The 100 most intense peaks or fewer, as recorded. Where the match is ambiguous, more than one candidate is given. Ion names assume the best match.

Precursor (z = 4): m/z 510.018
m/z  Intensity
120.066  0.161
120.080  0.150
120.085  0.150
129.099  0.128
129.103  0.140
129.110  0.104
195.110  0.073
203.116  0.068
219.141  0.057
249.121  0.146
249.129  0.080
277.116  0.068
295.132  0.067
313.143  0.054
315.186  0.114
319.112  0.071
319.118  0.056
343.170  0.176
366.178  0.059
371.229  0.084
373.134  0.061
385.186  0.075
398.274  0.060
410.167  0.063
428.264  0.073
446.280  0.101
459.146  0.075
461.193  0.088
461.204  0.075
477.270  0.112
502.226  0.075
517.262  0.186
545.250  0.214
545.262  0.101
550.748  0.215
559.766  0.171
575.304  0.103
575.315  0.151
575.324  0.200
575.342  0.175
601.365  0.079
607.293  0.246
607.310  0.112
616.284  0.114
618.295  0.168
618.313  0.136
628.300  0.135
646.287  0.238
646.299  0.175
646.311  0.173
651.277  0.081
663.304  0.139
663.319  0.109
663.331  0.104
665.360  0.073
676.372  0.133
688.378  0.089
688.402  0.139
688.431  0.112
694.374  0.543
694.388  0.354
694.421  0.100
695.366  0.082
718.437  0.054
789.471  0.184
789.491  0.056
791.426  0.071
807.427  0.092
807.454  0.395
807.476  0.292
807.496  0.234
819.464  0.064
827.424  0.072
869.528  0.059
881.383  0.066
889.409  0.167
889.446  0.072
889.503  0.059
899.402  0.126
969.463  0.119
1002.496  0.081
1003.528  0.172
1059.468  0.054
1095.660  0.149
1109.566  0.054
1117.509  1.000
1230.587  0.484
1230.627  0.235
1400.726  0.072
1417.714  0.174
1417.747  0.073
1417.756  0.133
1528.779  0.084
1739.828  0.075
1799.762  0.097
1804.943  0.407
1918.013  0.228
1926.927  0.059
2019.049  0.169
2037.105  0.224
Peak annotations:
120.07  y1 +T
694.37  y6
807.45  y7 +L
343.17  b3 +GER
545.25  b5 +AM
646.30  b6 +T
889.41  b8 +KD
502.23  b9++ +N
1117.51  b10 +N
1230.59  b11 +L
1528.78  b14 +LGK
1918.01  b17 +FEL
676.37  y6-H2O
550.75  b10-NH3++
607.29  b11-NH3++
663.33  b12-H2O++
120.08  immonium F
Best candidate: GERAMTKDNNLLGKFELT
Confidence: 99%
Modifications: none | Formula: C87H145N25O29S | Matched intensity: 32% | Bond coverage: 10 of 17 | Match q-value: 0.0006 | Source protein: Heat shock cognate 71 kDa protein (HSPA8, P11142)

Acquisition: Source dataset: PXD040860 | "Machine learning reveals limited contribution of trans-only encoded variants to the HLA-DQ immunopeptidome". The sample was prepared from Homo sapiens. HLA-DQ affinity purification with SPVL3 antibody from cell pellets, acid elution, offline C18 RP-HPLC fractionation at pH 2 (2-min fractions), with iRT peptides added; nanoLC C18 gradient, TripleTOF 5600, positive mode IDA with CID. The sample: run type: fraction series; strain: IHW09090; material: HLA-homozygous B lymphoblastoid cells; medium: RPMI with 15% fetal bovine serum and sodium pyruvate; extract: HLA-DQ-bound peptides (SPVL3 antibody affinity eluate); fraction: RP-HPLC fraction 22. The experiment did not involve protease digestion of the sample. Analysis was carried out on TripleTOF 5600.